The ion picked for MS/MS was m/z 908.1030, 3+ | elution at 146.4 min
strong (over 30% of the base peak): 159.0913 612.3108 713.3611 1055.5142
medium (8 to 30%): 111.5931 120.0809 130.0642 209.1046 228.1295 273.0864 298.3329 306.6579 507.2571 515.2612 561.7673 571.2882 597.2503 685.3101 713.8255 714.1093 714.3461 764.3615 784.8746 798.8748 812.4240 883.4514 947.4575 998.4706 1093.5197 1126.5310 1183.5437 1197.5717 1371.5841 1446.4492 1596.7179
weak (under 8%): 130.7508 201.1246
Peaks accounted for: y4 = 515.2612; y5 +P = 612.3108; y5++ = 306.6579; y6 +T = 713.3611; y7 +V = 812.4240; y8 +A = 883.4514; y9 +D = 998.4706; y10 +G = 1055.5142; y11 +A = 1126.5310; y12 +A = 1197.5717; b2 +AH = 209.1046; b12 = 1183.5437; b13++ +W = 685.3101; b14++ +G = 713.8255; b16 +VA = 1596.7179; b16++ = 798.8748; int. LS = 201.1246; F immonium = 120.0809; W immonium = 159.0913
Top candidate: AHPGTLSAGDFEWGVAAGDAVTPPENR
Posterior probability: 0.99
Not ruled out: none in contention
Molecular formula: C119H176N34O40 | Calculated monoisotopic mass: 2721.2783 Da | Explained intensity: 71% | Cleavages seen: 13 of 26 | Source protein: MBD domain-containing protein (PHYPA_013491, A0A2K1JXW3) | Species: Physcomitrium patens | Neutral mass: 2721.287 Da | Residues the ladder does not order: A1-H2, P3-E12, P24-R27

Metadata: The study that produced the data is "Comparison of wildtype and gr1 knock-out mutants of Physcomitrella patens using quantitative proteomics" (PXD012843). organism=Physcomitrium patens. Enzymatic digestion was performed using trypsin. Fragment spectra were generated by HCD and measured on Q Exactive.